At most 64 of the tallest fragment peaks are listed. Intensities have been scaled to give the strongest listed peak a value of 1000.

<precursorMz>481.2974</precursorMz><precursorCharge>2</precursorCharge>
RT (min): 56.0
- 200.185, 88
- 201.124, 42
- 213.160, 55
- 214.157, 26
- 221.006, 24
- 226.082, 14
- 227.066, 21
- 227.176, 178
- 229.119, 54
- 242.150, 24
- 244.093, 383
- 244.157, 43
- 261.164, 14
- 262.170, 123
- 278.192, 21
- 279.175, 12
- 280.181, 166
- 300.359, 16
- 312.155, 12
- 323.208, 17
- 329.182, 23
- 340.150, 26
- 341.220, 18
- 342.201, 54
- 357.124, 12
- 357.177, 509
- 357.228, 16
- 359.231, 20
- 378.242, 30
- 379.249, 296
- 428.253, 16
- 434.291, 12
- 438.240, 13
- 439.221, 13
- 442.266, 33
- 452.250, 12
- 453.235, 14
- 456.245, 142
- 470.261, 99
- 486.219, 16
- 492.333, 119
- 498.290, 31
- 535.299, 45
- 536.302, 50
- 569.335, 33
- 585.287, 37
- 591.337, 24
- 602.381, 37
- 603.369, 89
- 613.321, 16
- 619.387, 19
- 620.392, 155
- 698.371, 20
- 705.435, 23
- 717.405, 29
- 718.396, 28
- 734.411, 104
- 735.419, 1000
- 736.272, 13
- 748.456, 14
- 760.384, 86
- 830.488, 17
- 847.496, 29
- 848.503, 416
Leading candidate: LLDQIVEK(+4)
How sure: secure
Calculated monoisotopic mass: 960.5794 Da; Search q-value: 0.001; Source protein: Far upstream element-binding protein 1 (FUBP1, Q96AE4); Position in protein: 163-170; Measured neutral mass: 960.580 Da
Fragment assignments:
m/z 201.124: int LD-CO
m/z 213.160: int IV
m/z 214.157: int QI-CO
m/z 227.176: b2
m/z 229.119: int LD
m/z 242.150: int QI
m/z 244.093: int DQ
m/z 262.170: y2-H2O
m/z 280.181: y2
m/z 341.220: int QIV
m/z 342.201: b3
m/z 357.177: int LDQ
m/z 379.249: y3
m/z 442.266: a4
m/z 452.250: b4-H2O
m/z 453.235: b4-NH3
m/z 456.245: int DQIV
m/z 470.261: b4
m/z 492.333: y4
m/z 602.381: y5-H2O
m/z 603.369: y5-NH3
m/z 620.392: y5
m/z 717.405: y6-H2O
m/z 718.396: y6-NH3
m/z 735.419: y6
m/z 830.488: y7-H2O
m/z 848.503: y7

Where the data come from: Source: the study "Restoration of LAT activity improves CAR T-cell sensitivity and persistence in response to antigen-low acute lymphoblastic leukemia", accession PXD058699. The sample derives from Homo sapiens. Conditions of this sample: strain: Jurkat (CD22BBz CAR clone) co-incubated with NALM6; material: cells; time: 15 min co-incubation; extract: phosphopeptides (TiO2 and Fe-NTA enrichment); fraction: high pH fraction 6. Proteolysis was carried out with trypsin. Instrument and fragmentation method: Q Exactive HF-X, HCD.